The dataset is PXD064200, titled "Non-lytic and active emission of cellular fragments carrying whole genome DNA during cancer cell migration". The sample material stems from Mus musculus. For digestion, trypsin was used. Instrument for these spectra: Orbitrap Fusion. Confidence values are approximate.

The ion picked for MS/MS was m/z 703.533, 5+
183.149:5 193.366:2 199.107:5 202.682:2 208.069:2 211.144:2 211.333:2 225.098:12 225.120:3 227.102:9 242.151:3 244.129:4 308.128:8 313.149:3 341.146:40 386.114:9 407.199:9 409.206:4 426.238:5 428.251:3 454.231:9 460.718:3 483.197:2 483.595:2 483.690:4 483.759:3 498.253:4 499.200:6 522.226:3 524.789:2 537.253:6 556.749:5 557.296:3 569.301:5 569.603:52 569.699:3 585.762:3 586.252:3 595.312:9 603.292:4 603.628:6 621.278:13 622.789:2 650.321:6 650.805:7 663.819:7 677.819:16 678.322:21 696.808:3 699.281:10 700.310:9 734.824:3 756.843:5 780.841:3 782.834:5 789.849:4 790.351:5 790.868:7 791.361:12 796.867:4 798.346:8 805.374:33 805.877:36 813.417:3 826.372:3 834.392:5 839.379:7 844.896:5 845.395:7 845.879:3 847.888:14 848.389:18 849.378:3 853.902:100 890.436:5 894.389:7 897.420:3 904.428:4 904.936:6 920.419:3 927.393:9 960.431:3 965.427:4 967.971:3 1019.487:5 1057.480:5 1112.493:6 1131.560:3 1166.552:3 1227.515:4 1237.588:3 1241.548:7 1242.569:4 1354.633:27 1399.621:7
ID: SHC[+58.0055]IAEVEKDAIPENLPPLTADFAEDKDVC[+58.0055]K
Reliability: 99%
Formula: C151H237N37O55S2 | Matched intensity: 79% | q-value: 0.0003 | Protein: Albumin (ALB, P02769) | Position in protein: 310-340 | Taxon: Bos taurus
Peak labels: 308.128 [y2], 407.199 [y3], 522.226 [y4], 650.321 [y5], 894.389 [y7], 965.427 [y8], 1112.493 [y9], 556.749 [y9++], 1227.515 [y10], 1399.621 [y12], 700.310 [y12++], 756.843 [y13++], 805.374 [y14++], 537.253 [y14+++], 853.902 [y15++], 569.603 [y15+++], 225.098 [b2], 386.114 [b3], 499.200 [b4], 699.281 [b6], 798.346 [b7], 927.393 [b8], 585.762 [b10++], 1241.548 [b11], 621.278 [b11++], 1354.633 [b12], 677.819 [b12++], 790.868 [b14++], 847.888 [b15++], 904.428 [b16++], 603.292 [b16+++], 796.867 [y14-NH3++], 844.896 [y15-H2O++], 845.395 [y15-NH3++], 839.379 [b15-NH3++], 183.149 [int(IP-CO)], 199.107 [int(PE-CO)], 211.144 [int(IP)], 227.102 [int(PE)], 244.129 [int(KD)], 341.146 [int(PEN)], 428.251 [int(KDAI)], 454.231 [int(IPEN)], 498.253 [int(PLTAD)], 595.312 [int(PPLTAD)], 603.628 [b16+++ isotope], 678.322 [b12++ isotope], 805.877 [y14++ isotope], 848.389 [b15++ isotope], 904.936 [b16++ isotope]